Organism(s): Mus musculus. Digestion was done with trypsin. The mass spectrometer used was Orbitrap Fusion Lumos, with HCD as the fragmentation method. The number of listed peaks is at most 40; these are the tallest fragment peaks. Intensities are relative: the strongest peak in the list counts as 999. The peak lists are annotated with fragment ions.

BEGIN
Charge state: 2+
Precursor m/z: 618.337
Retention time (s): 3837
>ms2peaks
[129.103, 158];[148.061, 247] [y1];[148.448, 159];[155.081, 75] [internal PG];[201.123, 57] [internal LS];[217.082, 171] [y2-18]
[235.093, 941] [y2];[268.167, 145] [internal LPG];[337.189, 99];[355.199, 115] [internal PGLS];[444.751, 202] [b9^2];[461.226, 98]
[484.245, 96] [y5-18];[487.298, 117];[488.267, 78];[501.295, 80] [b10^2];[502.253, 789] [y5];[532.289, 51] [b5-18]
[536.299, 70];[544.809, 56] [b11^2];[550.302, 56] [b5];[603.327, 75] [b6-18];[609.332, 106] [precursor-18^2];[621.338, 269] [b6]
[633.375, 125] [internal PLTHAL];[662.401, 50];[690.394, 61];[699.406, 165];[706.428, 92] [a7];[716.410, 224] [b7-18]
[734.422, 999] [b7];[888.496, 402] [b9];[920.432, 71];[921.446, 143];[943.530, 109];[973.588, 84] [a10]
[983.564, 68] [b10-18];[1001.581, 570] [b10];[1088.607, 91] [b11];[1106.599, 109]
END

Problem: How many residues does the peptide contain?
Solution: Residue count: 12.

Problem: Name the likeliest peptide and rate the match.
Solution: TPLTHALPGLSE (99%)

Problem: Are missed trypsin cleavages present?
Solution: It has none.

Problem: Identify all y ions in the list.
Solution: y1, y2 and y5.